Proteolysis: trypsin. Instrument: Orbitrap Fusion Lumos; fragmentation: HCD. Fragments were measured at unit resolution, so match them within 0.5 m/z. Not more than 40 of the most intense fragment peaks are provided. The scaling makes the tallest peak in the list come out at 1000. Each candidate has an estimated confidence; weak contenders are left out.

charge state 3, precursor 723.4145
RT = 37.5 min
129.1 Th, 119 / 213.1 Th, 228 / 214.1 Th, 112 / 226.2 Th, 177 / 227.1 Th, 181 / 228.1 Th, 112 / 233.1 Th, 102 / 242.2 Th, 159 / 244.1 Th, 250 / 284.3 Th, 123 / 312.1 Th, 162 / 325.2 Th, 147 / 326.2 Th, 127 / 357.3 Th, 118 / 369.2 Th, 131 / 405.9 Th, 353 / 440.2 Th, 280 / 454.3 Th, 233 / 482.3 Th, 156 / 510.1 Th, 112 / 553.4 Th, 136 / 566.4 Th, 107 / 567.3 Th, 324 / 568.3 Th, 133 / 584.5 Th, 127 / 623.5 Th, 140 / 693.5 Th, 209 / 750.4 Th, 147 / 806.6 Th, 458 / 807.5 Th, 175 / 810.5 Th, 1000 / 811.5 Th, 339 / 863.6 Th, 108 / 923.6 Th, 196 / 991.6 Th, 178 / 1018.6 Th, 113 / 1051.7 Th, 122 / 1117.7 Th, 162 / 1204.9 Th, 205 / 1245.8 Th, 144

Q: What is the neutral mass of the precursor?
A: Take the m/z, subtract 1.00728, multiply what remains by 3, and you get 2167.222 Da.

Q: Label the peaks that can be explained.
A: 129.1: y1-H2O, 226.2: b2, 227.1: y2-NH3, 244.1: y2, 325.2: b3, 357.3: y3, 405.9: y7++, 510.1: b10++, 566.4: y5-H2O, 584.5: y5, 623.5: b12++, 693.5: b7, 806.6: b8, 807.5: b8 iso1, 810.5: y7, 811.5: y7 iso1, 923.6: y8, 1018.6: b10, 1051.7: y9, 1117.7: b11, 1245.8: b12

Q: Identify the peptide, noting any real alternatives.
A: PKVPEAAIPDVQLPEVQLPK
Assignment confidence: 99%

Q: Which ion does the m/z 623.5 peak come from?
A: The peak at m/z 623.5 is b12++: the first 12 residues (PKVPEAAIPDVQ), charge 2+.

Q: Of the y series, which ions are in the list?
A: y2, y3, y5, y7, y8 and y9.

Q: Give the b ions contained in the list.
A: b2, b3, b7, b8, b10, b11 and b12.